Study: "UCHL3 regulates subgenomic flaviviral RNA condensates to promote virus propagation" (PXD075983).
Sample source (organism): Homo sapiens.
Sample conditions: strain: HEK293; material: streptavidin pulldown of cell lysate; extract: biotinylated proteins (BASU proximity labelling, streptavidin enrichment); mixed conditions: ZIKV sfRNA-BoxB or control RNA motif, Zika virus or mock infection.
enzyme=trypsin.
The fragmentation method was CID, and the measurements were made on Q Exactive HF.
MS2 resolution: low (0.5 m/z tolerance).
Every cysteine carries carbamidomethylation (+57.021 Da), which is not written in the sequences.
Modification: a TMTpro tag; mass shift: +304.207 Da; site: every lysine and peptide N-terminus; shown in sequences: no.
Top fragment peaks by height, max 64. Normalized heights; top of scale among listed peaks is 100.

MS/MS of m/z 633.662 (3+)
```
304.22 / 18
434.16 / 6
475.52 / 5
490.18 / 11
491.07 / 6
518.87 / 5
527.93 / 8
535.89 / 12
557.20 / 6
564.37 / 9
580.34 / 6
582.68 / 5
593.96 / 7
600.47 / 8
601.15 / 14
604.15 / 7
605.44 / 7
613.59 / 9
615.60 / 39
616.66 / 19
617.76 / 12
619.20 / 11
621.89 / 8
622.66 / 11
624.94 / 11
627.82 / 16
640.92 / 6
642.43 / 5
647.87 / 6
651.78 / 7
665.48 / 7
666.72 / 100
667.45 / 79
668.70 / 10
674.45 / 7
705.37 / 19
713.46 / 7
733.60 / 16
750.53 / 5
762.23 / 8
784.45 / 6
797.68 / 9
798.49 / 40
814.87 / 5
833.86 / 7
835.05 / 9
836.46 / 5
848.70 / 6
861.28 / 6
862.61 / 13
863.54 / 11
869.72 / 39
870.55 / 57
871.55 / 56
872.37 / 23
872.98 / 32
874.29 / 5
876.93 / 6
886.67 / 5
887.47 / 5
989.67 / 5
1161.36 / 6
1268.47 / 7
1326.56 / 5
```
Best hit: EKNGNEEGEER, probability 0.98
Theoretical neutral mass: 1897.9627 Da | Bonds covered: 4 of 10 | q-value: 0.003 | Observed mass: 1897.964 Da
Peaks accounted for:
```
304.22 / 18 "y2"
434.16 / 6 "n/a"
475.52 / 5 "n/a"
490.18 / 11 "y4"
491.07 / 6 "n/a"
518.87 / 5 "n/a"
527.93 / 8 "n/a"
535.89 / 12 "n/a"
557.20 / 6 "n/a"
564.37 / 9 "n/a"
580.34 / 6 "n/a"
582.68 / 5 "n/a"
593.96 / 7 "n/a"
600.47 / 8 "n/a"
601.15 / 14 "n/a"
604.15 / 7 "n/a"
605.44 / 7 "n/a"
613.59 / 9 "n/a"
615.60 / 39 "n/a"
616.66 / 19 "n/a"
617.76 / 12 "n/a"
619.20 / 11 "y5"
621.89 / 8 "n/a"
622.66 / 11 "n/a"
624.94 / 11 "n/a"
627.82 / 16 "prec-H2O³⁺"
640.92 / 6 "b6²⁺"
642.43 / 5 "n/a"
647.87 / 6 "n/a"
651.78 / 7 "n/a"
665.48 / 7 "n/a"
666.72 / 100 "n/a"
667.45 / 79 "n/a"
668.70 / 10 "n/a"
674.45 / 7 "n/a"
705.37 / 19 "b7²⁺"
713.46 / 7 "n/a"
733.60 / 16 "y10²⁺"
750.53 / 5 "n/a"
762.23 / 8 "n/a"
784.45 / 6 "n/a"
797.68 / 9 "n/a"
798.49 / 40 "b9²⁺"
814.87 / 5 "n/a"
833.86 / 7 "n/a"
835.05 / 9 "n/a"
836.46 / 5 "n/a"
848.70 / 6 "b2-H2O"
861.28 / 6 "n/a"
862.61 / 13 "n/a"
863.54 / 11 "n/a"
869.72 / 39 "n/a"
870.55 / 57 "n/a"
871.55 / 56 "n/a"
872.37 / 23 "n/a"
872.98 / 32 "n/a"
874.29 / 5 "n/a"
876.93 / 6 "n/a"
886.67 / 5 "n/a"
887.47 / 5 "n/a"
989.67 / 5 "n/a"
1161.36 / 6 "n/a"
1268.47 / 7 "n/a"
1326.56 / 5 "n/a"
```